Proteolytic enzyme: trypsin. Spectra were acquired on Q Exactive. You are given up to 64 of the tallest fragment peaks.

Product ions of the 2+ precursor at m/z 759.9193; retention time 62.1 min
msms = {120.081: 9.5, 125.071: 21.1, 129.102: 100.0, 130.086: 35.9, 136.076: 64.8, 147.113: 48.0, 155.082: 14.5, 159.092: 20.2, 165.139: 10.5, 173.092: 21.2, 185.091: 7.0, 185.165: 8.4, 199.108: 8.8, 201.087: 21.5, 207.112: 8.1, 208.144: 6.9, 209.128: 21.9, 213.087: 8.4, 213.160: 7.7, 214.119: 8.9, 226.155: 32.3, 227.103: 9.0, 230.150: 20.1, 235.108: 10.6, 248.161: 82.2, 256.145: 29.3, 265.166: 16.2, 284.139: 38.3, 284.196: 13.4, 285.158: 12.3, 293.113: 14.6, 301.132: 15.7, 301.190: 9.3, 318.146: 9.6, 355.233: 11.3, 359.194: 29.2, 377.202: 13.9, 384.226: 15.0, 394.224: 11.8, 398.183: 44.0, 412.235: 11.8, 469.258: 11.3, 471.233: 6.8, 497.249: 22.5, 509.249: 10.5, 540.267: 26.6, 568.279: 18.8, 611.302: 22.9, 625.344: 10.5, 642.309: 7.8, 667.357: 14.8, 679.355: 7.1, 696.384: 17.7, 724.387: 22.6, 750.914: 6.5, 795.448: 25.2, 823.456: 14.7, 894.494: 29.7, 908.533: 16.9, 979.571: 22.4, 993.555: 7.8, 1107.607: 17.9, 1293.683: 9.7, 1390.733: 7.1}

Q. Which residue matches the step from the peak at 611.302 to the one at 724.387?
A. The spacing of 113.085 matches leucine or isoleucine (L/I), whose residue mass is 113.084.

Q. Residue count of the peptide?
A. Residues: 13.

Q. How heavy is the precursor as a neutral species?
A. 1517.824 Da, where the mass equals 2 times (m/z − 1.00728).

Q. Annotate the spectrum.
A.
147.113	y1
248.161	y2
377.202	y3
540.267	y4
611.302	y5
724.387	y6
823.456	y7
894.494	y8
993.555	y9
1107.607	y10
1293.683	y11
1390.733	y12
226.155	b2
412.235	b3
625.344	b5
696.384	b6
795.448	b7
908.533	b8
979.571	b9
129.102	y1-H2O
130.086	y1-NH3
230.150	y2-H2O
359.194	y3-H2O
208.144	b2-H2O
209.128	b2-NH3
394.224	b3-H2O
509.249	b4-NH3
679.355	b6-NH3
750.914	p-H2O^2+
185.165	int VL-CO
207.112	int AY-CO
213.160	int VL
214.119	int NV
235.108	int AY
256.145	int PW-CO
284.139	int PW
284.196	int AVL
285.158	int NVA
293.113	int YE
301.132	int WN
355.233	int AVLA
384.226	int NVAV
398.183	int PWN
471.233	int WNVA
497.249	int PWNV
667.357	int PWNVAV
136.076	imm. Y
159.092	imm. W

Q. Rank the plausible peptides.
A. KPWNVAVLAYETK - 0.99

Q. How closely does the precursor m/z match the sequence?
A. Referenced to the computed m/z of 759.9194, the error is -0.1 ppm.

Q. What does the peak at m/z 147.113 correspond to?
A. The ion y1 accounts for m/z 147.113: the last residue (K), charge 1+.

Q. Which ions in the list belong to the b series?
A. b2, b3, b5, b6, b7, b8 and b9.

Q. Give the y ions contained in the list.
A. y1, y2, y3, y4, y5, y6, y7, y8, y9, y10, y11 and y12.